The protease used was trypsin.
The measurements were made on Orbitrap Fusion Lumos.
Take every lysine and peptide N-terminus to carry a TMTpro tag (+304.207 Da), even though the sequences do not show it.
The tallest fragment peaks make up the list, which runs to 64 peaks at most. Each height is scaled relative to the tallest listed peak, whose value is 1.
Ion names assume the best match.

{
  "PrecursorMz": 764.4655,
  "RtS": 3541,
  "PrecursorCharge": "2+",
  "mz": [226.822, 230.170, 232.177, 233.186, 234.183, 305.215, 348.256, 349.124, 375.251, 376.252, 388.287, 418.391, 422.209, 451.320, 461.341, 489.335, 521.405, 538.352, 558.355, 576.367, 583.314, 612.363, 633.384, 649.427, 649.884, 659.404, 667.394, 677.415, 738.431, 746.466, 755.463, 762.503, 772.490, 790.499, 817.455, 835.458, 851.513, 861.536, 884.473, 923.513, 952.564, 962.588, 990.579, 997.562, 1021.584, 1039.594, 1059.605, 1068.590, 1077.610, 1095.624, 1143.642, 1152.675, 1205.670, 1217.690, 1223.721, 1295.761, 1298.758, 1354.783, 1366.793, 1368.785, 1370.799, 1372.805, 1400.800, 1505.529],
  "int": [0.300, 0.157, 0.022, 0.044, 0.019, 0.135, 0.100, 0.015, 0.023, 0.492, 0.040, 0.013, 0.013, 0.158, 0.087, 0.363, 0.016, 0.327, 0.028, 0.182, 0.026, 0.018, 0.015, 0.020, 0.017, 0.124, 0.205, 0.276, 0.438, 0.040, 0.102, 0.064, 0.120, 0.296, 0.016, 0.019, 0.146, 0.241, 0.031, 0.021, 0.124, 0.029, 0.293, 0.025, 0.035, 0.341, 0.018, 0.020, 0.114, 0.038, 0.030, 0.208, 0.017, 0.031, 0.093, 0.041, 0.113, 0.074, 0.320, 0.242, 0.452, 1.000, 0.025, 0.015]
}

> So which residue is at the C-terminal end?
Lysine (K).

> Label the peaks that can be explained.
451.320 [y1] | 538.352 [y2] | 667.394 [y3] | 738.431 [y4] | 851.513 [y5] | 952.564 [y6] | 1039.594 [y7] | 1152.675 [y8] | 376.252 [b1] | 489.335 [b2] | 576.367 [b3] | 677.415 [b4] | 790.499 [b5] | 861.536 [b6] | 990.579 [b7] | 1077.610 [b8] | 1021.584 [y7-18] | 558.355 [b3-18] | 659.404 [b4-18] | 772.490 [b5-18] | 1059.605 [b8-18] | 348.256 [a1] | 461.341 [a2] | 762.503 [a5] | 962.588 [a7] | 755.463 [parent-18^2] | 305.215 [cleaved tag]

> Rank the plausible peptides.
1. AISTIAESK (prob. 0.99)